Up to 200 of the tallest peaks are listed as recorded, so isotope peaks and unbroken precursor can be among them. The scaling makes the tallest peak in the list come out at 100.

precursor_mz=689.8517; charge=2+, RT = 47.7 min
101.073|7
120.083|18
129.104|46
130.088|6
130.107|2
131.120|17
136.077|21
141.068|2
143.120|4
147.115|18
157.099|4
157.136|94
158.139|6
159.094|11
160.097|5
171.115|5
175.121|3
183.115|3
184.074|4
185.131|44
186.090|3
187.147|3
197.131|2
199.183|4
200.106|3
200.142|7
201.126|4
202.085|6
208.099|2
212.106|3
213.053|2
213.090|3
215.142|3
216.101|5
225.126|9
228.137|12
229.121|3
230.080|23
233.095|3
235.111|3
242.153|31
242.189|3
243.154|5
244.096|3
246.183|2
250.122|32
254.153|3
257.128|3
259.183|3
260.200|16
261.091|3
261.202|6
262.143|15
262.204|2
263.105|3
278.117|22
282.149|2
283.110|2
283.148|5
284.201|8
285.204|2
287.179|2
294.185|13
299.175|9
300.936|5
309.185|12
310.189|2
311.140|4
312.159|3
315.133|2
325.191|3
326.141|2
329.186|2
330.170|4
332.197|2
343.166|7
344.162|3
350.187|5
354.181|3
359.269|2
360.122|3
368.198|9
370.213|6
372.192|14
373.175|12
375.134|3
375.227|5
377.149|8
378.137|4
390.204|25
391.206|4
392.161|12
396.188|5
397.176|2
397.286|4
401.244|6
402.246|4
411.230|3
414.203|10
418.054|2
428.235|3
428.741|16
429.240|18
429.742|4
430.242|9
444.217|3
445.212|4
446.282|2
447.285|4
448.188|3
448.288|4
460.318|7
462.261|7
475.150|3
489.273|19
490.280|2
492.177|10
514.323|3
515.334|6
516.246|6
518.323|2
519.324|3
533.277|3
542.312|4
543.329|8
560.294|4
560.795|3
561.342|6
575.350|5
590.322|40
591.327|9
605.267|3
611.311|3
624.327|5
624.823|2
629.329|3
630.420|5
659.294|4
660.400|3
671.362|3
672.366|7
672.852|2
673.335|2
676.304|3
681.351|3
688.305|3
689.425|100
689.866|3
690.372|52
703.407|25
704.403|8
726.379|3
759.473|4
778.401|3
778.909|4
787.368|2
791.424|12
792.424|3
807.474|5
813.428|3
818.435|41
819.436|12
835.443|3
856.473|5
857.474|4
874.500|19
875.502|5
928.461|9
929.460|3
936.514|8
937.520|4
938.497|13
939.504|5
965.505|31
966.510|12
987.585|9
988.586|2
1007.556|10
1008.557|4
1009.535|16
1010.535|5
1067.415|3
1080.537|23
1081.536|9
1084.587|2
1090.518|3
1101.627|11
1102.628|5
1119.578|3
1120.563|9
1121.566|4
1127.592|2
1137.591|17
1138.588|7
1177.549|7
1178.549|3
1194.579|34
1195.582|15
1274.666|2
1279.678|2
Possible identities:
* ALNDFDITVQDK (probable, 90%)
Formula: C60H95N15O22
From protein: RNA binding methyltransferase FtsJ like (C122C_1944, A0A9Q3SWF3)
Position in protein: 75-86
Organism: Leuconostoc gasicomitatum
Residues whose order the peaks leave open: A1-L2
Peak annotations: 147.12 y1; 262.14 y2; 390.20 y3; 489.27 y4; 590.32 y5; 703.41 y6; 818.44 y7; 965.51 y8; 1080.54 y9; 1194.58 y10; 185.13 b2; 299.18 b3; 414.20 b4; 676.30 b6; 129.10 y1-H2O; 130.09 y1-NH3; 372.19 y3-H2O; 373.18 y3-NH3; 1177.55 y10-NH3; 282.15 b3-NH3; 397.18 b4-NH3; 157.14 a2; 183.12 int(TV-H2O); 187.15 int(IT-CO); 197.13 int(IT-H2O); 200.14 int(LN-CO); 201.13 int(TV); 202.09 int(ND-CO); 215.14 int(IT); 216.10 int(QD-CO); 228.14 int(LN); 229.12 int(DI); 230.08 int(ND); 235.11 int(DF-CO); 244.10 int(QD); 263.11 int(DF); 312.16 int(DIT-H2O); 329.19 int(TVQ); 330.17 int(DIT); 343.17 int(LND); 377.15 int(NDF); 378.14 int(DFD); 429.24 int(DITV); 444.22 int(TVQD); 492.18 int(NDFD); 101.07 imm Q; 120.08 imm F; 130.11 y1-H2O+i; 158.14 a2+i; 391.21 y3+i; 430.24 int(DITV)+i; 490.28 y4+i; 591.33 y5+i; 819.44 y7+i; 966.51 y8+i; 1081.54 y9+i; 1178.55 y10-NH3+i; 1195.58 y10+i
Likely co-fragmented peptide: VGSQAEFVSVDLK [z=2] - 157.10 b2; 260.20 y2; 375.23 y3; 660.40 y6; 807.47 y7; 936.51 y8; 1007.56 y9

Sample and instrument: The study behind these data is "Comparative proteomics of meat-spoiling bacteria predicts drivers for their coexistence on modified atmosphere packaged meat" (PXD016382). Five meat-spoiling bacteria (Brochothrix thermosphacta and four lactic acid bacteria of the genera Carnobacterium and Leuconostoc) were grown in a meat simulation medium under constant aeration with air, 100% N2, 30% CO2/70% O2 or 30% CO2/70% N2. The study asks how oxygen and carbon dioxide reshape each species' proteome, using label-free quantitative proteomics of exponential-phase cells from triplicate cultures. The sample: material: bacterial cells; medium: meat simulation medium; time: exponential growth phase. Proteolysis: trypsin. Fragmentation was carried out by HCD, with Q Exactive HF-X as the instrument.